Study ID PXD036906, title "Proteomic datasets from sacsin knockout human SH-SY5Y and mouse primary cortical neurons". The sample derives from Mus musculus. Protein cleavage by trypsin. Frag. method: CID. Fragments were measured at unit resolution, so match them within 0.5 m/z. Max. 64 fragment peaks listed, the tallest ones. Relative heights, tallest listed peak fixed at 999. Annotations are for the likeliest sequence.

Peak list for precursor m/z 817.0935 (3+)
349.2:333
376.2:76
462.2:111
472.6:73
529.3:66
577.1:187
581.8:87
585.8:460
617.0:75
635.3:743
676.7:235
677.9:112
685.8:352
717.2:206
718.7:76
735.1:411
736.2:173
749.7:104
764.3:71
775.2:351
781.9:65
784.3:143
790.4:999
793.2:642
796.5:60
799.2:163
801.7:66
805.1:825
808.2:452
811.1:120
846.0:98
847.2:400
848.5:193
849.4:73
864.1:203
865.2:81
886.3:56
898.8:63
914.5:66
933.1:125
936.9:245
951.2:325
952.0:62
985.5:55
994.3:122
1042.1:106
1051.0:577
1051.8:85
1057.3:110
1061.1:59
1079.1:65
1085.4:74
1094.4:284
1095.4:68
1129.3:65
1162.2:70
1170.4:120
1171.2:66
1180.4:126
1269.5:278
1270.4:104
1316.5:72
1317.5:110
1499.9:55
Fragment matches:
349.2	y3
462.2	y4
577.1	y5
735.1	y7
864.1	y8
951.2	y9
1180.4	y11
801.7	y15(2+)
847.2	b7
1057.3	b9
1170.4	b10
585.8	b10(2+)
1269.5	b11
635.3	b11(2+)
685.8	b12(2+)
749.7	b13(2+)
793.2	b14(2+)
886.3	b16(2+)
936.9	b17(2+)
994.3	b18(2+)
1051.0	b19(2+)
1094.4	b20(2+)
717.2	y7-18
581.8	y11-18(2+)
676.7	b12-18(2+)
784.3	b14-18(2+)
985.5	b18-18(2+)
1042.1	b19-18(2+)
1085.4	b20-18(2+)
811.1	p-18(3+)
736.2	y7+i
865.2	y8+i
952.0	y9+i
1270.4	b11+i
Possible peptides: {"[TMT6plex]-LGDSSSAPLLVTQSEGTDLSSR": "99%"}
Modifications: a TMT 6/10/11-plex tag on the N-terminus | Precursor mass error: +1.6 ppm | Cleavages seen: 13 of 21 | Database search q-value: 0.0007 | Organism: Mus musculus | Observed mass: 2448.259 Da